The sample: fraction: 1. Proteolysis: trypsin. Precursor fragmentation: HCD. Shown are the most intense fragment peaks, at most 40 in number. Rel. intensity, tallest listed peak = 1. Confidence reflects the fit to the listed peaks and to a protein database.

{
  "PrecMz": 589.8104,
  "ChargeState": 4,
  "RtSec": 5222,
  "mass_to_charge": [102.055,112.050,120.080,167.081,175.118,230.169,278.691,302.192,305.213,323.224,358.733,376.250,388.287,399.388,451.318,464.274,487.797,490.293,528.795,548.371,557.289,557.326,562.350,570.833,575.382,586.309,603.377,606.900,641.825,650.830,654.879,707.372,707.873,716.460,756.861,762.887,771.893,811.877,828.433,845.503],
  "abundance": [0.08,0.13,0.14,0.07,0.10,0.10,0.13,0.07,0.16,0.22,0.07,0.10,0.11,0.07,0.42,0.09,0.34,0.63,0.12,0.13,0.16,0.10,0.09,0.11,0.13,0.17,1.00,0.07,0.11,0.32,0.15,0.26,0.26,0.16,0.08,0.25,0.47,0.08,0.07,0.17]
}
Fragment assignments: 603.377 [b_3]; 490.293 [b_2]; 771.893 [y_11-H3PO4++]; 650.830 [y_9-H3PO4++]; 707.873 [y_10-H3PO4++ isotope]; 707.372 [y_10-H3PO4++]; 845.503 [b_5]; 586.309 [y_8-H3PO4++]; 716.460 [b_4]; 305.213 [whole tag]; 575.382 [a_3]; 528.795 [y_7-H3PO4++]; 376.250 [b_1]; 175.118 [y_1]; 464.274 [y_6-H3PO4++]; 811.877 [y_11-H2O++]; 102.055 [Imm-E]; 828.433 [y_12-H3PO4++]
Top hit: [TMTpro]-ANLIELEDEGHS[Phospho]GK[TMTpro]R
Confidence in the match: 95%
Other possibilities: nothing close
Mods: a TMTpro tag on the N-terminus, phosphorylation on S12 and a TMTpro tag on K14 | Formula: C85[13C]14H165N24[15N]4O35P | Mass error: +1.9 ppm | Explained intensity: 58% | Bond coverage: 6 of 14 | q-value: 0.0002 | Residues the ladder does not order: L6-K14